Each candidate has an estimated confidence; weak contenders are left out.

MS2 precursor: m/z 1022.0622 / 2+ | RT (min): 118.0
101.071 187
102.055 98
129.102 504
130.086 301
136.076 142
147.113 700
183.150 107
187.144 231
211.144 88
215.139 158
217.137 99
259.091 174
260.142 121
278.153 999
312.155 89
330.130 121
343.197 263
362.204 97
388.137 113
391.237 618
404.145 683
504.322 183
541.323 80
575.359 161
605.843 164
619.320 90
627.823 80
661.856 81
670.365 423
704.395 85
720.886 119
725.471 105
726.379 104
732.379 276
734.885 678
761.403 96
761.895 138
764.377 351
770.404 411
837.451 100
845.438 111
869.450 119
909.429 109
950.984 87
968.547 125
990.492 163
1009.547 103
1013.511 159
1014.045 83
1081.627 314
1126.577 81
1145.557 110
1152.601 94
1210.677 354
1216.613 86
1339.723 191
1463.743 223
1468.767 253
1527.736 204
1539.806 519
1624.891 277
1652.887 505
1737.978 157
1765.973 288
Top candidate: TLQILRENLEEEAIIMK (confidence 0.99)
Modifications: none; Elemental formula: C89H155N23O29S; Precursor mass error: +0.8 ppm; Cleavages seen: 12 of 16; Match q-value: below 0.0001; Source protein: NADH dehydrogenase [ubiquinone] 1 alpha subcomplex subunit 13 (Ndufa13, Q9ERS2); Observed mass: 2042.110 Da; Stretches of unproven order: T1-L2, I4-R6, E7-N8
Explained peaks: imm Q = 101.071, imm E = 102.055, y1-H2O = 129.102, y1-NH3 = 130.086, y1 = 147.113, a2 = 187.144, b2 = 215.139, EE internal = 259.091, y2-H2O = 260.142, y2 = 278.153, EEA internal = 330.130, b3 = 343.197, EEE internal = 388.137, y3 = 391.237, y4 = 504.322, b9²⁺ = 541.323, y5 = 575.359, b10²⁺ = 605.843, b11-NH3²⁺ = 661.856, b11²⁺ = 670.365, y6 = 704.395, b6 = 725.471, b12-NH3²⁺ = 726.379, b12²⁺ = 734.885, b13-H2O²⁺ = 761.403, b13-NH3²⁺ = 761.895, b13²⁺ = 770.404, b8 = 968.547, b9 = 1081.627, b10 = 1210.677, b11 = 1339.723, b12 = 1468.767, b13 = 1539.806, a14 = 1624.891, b14 = 1652.887, a15 = 1737.978, b15 = 1765.973

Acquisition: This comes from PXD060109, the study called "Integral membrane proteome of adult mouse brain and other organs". The sample was obtained from Mus musculus. Peptides were generated by digestion with trypsin.